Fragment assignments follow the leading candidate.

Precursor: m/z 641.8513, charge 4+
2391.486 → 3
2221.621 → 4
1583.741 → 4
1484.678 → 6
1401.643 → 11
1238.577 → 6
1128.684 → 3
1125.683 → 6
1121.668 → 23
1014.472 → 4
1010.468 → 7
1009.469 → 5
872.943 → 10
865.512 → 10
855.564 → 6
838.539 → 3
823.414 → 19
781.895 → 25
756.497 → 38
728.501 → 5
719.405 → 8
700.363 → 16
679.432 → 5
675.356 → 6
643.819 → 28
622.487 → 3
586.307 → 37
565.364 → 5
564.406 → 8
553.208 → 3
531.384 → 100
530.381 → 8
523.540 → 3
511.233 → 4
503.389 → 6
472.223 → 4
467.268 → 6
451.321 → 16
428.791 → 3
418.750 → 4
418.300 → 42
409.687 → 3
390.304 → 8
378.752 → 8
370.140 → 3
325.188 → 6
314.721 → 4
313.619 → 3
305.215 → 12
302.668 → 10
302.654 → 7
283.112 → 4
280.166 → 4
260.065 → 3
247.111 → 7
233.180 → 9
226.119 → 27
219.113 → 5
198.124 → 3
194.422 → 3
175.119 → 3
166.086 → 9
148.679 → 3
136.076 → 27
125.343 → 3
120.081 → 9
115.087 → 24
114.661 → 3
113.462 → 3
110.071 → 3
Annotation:
mz,ion
451.321,y1+
565.364,y2+
418.750,y4++
586.307,y7++
643.819,y8++
700.363,y9++
781.895,y10++
418.300,b1+
531.384,b2+
756.497,b4+
855.564,b5+
838.539,b5-NH3+
390.304,a1+
503.389,a2+
728.501,a4+
198.124,PQ-CO internal
226.119,PQ internal
247.111,VM[Oxidation] internal
325.188,PQV internal
472.223,PQVM[Oxidation] internal
136.076,imm Y
305.215,tag ion
Peptide: [TMTpro]-LLPQVM[Oxidation]YLDGYDRDNK[TMTpro]
Chance of being right: 99%
Theoretical neutral mass: 2563.3602 Da | Precursor error: +6.2 ppm | Share of listed intensity explained: 58% | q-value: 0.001 | Residues whose order the peaks leave open: P3-Q4, G10-D12, R13-D14

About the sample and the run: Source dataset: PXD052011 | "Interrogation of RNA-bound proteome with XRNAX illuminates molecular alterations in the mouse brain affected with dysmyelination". The analysed material came from Mus musculus. Experimental condition: material: whole brain. Cleaved with trypsin. MS instrument: Q Exactive HF-X | fragmentation: HCD.